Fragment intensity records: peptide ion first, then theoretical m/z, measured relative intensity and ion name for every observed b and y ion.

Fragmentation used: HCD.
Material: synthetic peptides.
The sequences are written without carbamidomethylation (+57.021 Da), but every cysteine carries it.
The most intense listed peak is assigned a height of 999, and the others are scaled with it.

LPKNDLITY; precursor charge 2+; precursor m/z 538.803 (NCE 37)
    182.081 = 999 (y1)
    211.144 = 76 (b2)
    283.129 = 929 (y2)
    284.658 = 57 (b5²⁺)
    339.239 = 65 (b3)
    341.200 = 29 (b6²⁺)
    396.213 = 19 (y3)
    453.282 = 41 (b4)
    568.309 = 561 (b5)
    681.393 = 913 (b6)
    794.477 = 242 (b7)
    866.462 = 29 (y7)
    895.525 = 34 (b8)
    963.515 = 33 (y8)

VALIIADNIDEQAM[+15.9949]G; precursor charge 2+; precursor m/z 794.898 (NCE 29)
    171.113 = 258 (b2)
    223.075 = 611 (y2)
    284.197 = 999 (b3)
    294.112 = 353 (y3)
    397.281 = 641 (b4)
    422.170 = 113 (y4)
    510.365 = 202 (b5)
    551.213 = 33 (y5)
    581.402 = 94 (b6)
    666.240 = 44 (y6)
    696.429 = 68 (b7)
    810.472 = 141 (b8)
    923.556 = 124 (b9)
    1038.583 = 79 (b10)
    1079.431 = 45 (y10)
    1167.626 = 53 (b11)
    1192.515 = 62 (y11)
    1295.684 = 41 (b12)
    1366.721 = 42 (b13)

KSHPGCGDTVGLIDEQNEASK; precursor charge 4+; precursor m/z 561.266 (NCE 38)
    147.113 = 504 (y1)
    177.100 = 93 (b3²⁺)
    216.134 = 230 (b2)
    223.104 = 641 (b6³⁺)
    234.145 = 441 (y2)
    242.111 = 65 (b7³⁺)
    305.182 = 408 (y3)
    353.193 = 290 (b3)
    420.177 = 199 (b8²⁺)
    434.225 = 220 (y4)
    470.701 = 344 (b9²⁺)
    517.243 = 59 (y9²⁺)
    520.235 = 152 (b10²⁺)
    548.267 = 588 (y5)
    548.746 = 999 (b11²⁺)
    605.288 = 626 (b12²⁺)
    676.326 = 333 (y6)
    719.343 = 88 (b14²⁺)
    805.369 = 381 (y7)
    839.346 = 126 (b8)
    920.396 = 954 (y8)
    940.394 = 197 (b9)
    1033.480 = 144 (y9)
    1039.463 = 92 (b10)
    1096.484 = 377 (b11)
    1209.568 = 104 (b12)

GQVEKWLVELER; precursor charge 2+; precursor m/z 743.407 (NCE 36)
    175.119 = 353 (y1)
    186.087 = 891 (b2)
    285.156 = 257 (b3)
    304.162 = 36 (y2)
    414.198 = 68 (b4)
    417.246 = 177 (y3)
    536.811 = 59 (y8²⁺)
    542.293 = 14 (b5)
    546.288 = 174 (y4)
    645.357 = 356 (y5)
    728.373 = 80 (b6)
    758.441 = 672 (y6)
    841.457 = 13 (b7)
    944.520 = 999 (y7)
    1072.615 = 404 (y8)
    1201.658 = 325 (y9)
    1300.726 = 136 (y10)
    1311.694 = 13 (b11)

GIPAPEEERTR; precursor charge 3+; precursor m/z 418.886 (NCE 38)
    171.113 = 45 (b2)
    175.119 = 104 (y1)
    216.638 = 36 (y3²⁺)
    276.167 = 47 (y2)
    281.159 = 118 (y4²⁺)
    345.680 = 106 (y5²⁺)
    410.201 = 82 (y6²⁺)
    432.268 = 36 (y3)
    458.728 = 999 (y7²⁺)
    494.246 = 353 (y8²⁺)
    542.773 = 149 (y9²⁺)
    561.310 = 30 (y4)
    690.353 = 34 (y5)
    819.396 = 39 (y6)
    916.448 = 61 (y7)
    987.485 = 15 (y8)